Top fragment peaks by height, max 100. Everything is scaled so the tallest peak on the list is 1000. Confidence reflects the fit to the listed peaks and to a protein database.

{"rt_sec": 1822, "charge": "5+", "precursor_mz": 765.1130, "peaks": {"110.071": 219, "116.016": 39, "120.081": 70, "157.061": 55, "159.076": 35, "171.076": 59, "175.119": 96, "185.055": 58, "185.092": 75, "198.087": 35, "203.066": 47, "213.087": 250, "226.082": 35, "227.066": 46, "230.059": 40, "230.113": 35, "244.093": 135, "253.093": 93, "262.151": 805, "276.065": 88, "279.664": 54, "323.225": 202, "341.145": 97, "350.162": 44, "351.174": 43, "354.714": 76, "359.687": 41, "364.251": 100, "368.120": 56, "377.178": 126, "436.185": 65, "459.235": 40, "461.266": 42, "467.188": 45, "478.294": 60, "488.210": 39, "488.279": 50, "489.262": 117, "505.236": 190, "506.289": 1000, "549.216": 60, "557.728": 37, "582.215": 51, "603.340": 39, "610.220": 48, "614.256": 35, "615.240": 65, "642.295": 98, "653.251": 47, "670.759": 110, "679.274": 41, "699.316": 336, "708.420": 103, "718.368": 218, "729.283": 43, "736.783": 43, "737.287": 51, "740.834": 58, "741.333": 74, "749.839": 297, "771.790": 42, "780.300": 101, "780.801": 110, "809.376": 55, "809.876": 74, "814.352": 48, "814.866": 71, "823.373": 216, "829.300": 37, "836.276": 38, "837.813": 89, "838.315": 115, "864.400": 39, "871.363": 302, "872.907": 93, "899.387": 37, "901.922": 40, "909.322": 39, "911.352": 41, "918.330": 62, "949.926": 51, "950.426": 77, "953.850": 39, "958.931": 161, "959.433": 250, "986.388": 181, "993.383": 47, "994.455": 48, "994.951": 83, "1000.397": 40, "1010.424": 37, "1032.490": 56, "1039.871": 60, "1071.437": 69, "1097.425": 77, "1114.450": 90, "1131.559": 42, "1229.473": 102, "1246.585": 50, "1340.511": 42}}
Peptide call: (+304.21)-SNPDQADVDHDFVGDAC(+57.02)DSDQDQDGDGHQDSR [very strong, 99%]
Chemical formula: C144[13C]7H222N46[15N]2O67S | Monoisotopic mass: 3820.5336 Da | Precursor error: -1.3 ppm | Share of listed intensity explained: 81% | Precursor neutral mass: 3820.529 Da | Residues the ladder does not order: S1-N2, Q5-D7, H10-D11, G14-D15, G25-D26
Marked peaks: y1 175.12 | y2 262.15 | y3 377.18 | y4 505.24 | y5 642.30 | y6 699.32 | y6++ 350.16 | y8 871.36 | y8++ 436.19 | y9 986.39 | y10 1114.45 | y10++ 557.73 | y11 1229.47 | y11++ 615.24 | y12++ 679.27 | y13++ 736.78 | y14++ 780.30 | y15++ 837.81 | b2 506.29 | b3 603.34 | b4 718.37 | b7 1032.49 | b8 1131.56 | b9 1246.59 | b11++ 749.84 | b12++ 823.37 | b13++ 872.91 | b15++ 958.93 | b16++ 994.46 | y4-NH3 488.21 | y10-NH3 1097.43 | y10-NH3++ 549.22 | y12-NH3 1340.51 | y12-NH3++ 670.76 | y14-NH3++ 771.79 | y15-NH3++ 829.30 | y16-NH3++ 909.32 | b2-H2O 488.28 | b2-NH3 489.26 | b11-H2O++ 740.83 | b11-NH3++ 741.33 | b12-NH3++ 814.87 | b13-NH3++ 864.40 | b15-H2O++ 949.93 | b15-NH3++ 950.43 | a1 364.25 | a2 478.29 | int(DS-H2O) 185.06 | int(PD-CO) 185.09 | int(DS) 203.07 | int(PD) 213.09 | int(DQ) 244.09 | int(DH) 253.09 | int(C(+57.02)D) 276.07 | int(PDQ) 341.15 | int(DHD) 368.12 | int(DVDH) 467.19 | imm. H 110.07 | imm. F 120.08 | y13++ isotope 737.29 | y14++ isotope 780.80 | y15++ isotope 838.32 | b15++ isotope 959.43 | b16++ isotope 994.95

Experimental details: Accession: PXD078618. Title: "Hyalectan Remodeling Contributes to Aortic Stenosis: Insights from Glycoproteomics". This one is from Homo sapiens. Sample details: material: aortic valve leaflet; extract: guanidine HCl extract, glycopeptide enriched (HILIC-Z); multiplexed groups: control valve, noncalcified and calcified regions of diseased valve, pooled reference. The protease here was trypsin. Instrument: Orbitrap Ascend; fragmentation: HCD.